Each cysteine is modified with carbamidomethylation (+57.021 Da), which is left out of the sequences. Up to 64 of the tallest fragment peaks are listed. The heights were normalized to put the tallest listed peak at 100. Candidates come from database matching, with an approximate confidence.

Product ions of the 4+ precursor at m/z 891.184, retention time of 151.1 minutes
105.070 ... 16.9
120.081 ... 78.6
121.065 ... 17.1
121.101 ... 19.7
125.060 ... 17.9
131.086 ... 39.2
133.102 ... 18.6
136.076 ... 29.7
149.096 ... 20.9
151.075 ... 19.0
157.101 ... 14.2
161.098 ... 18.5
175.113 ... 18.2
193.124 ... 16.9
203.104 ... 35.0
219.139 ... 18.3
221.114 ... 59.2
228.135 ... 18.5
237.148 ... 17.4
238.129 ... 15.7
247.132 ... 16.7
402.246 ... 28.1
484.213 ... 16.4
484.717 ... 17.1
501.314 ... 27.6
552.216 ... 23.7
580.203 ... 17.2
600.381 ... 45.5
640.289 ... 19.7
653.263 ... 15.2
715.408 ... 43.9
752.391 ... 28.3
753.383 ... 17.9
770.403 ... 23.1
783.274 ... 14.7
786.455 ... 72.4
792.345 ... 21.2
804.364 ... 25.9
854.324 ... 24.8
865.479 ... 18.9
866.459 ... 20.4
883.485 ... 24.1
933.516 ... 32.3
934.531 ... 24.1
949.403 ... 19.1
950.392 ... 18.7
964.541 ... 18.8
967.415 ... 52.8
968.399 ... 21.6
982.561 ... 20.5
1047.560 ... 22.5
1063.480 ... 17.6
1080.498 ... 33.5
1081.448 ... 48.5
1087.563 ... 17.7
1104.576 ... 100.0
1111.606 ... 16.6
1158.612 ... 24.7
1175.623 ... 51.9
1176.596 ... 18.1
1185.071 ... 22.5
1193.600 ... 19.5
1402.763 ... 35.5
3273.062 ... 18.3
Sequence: EQLTNM(ox)AYLLPCSM(ox)FSGAIGGLAGNFADVVNIR, probability 0.90
Mods: oxidation on M6 and oxidation on M14
Molecular formula: C155H245N41O49S3
Theoretical neutral mass: 3560.7102 Da
Intensity explained: 49%
Backbone bonds with an ion: 14 of 32
Explained peaks: F immonium (120.081), Y immonium (136.076), internal NI (228.135), y3 (402.246), y4 (501.314), y5 (600.381), y6 (715.408), y7 (786.455), b7 (804.364), y8 (933.516), b8-H2O (949.403), b8-NH3 (950.392), b8 (967.415), y9 (1047.560), b9-NH3 (1063.480), b9 (1080.498), y10-NH3 (1087.563), y10 (1104.576), y11-NH3 (1158.612), y11 (1175.623), y23++ (1185.071), b10 (1193.600), y14 (1402.763)

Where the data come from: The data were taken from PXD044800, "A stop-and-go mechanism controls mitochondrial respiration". Derived from Saccharomyces cerevisiae. Sample conditions: material: mitochondria. Digest: trypsin. Instrument = Orbitrap Exploris 480.